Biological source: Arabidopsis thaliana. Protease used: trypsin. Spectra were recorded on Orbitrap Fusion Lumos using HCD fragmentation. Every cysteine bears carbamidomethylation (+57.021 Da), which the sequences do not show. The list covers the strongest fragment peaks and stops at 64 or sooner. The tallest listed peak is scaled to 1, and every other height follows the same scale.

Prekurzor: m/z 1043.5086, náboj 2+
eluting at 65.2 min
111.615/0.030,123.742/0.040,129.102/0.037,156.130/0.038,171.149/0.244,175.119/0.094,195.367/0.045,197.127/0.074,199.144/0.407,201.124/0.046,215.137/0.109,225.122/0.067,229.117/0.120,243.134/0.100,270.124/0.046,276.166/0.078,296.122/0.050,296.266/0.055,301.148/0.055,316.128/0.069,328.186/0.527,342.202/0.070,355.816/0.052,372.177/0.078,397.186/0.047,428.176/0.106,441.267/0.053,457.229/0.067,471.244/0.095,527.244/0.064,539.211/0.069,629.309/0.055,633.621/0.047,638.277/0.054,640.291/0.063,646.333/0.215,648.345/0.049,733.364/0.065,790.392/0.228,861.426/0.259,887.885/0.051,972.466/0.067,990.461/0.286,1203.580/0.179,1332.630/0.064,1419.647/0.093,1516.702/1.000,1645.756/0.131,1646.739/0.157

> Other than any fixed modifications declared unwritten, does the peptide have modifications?
No modifications to list.

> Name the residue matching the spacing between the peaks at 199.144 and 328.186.
A residue mass of 129.043, that of glutamate (E), matches the observed gap of 129.042.

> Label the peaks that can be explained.
1516.702 -> y14, 328.186 -> b3, 199.144 -> b2, 990.461 -> y9, 861.426 -> y8, 171.149 -> a2, 790.392 -> y7, 646.333 -> y5, 1203.580 -> y11, 1645.756 -> y15, 229.117 -> VE internal, 215.137 -> LT internal, 428.176 -> PSEN internal, 243.134 -> EI internal, 471.244 -> VEIE internal, 175.119 -> y1, 1419.647 -> y13, 372.177 -> EIE internal, 276.166 -> y2, 197.127 -> LT-H2O internal, 342.202 -> VEI internal, 225.122 -> EI-H2O internal, 972.466 -> y9-H2O, 733.364 -> y6, 527.244 -> PSENV internal, 1332.630 -> y12, 629.309 -> y5-NH3, 441.267 -> b4, 201.124 -> VE-CO internal

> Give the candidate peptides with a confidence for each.
VVEIEPSENVEAGSPCLTR 0.99

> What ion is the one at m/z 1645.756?
The peak at m/z 1645.756 is assigned to y15, which represents the last 15 residues (EPSENVEAGSPCLTR), charge 1+.

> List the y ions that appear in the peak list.
y1, y2, y5, y6, y7, y8, y9, y11, y12, y13, y14 and y15.

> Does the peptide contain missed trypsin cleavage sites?
No.

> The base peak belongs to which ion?
The annotation at m/z 1516.702 is y14, which stands for the last 14 residues (PSENVEAGSPCLTR), charge 1+.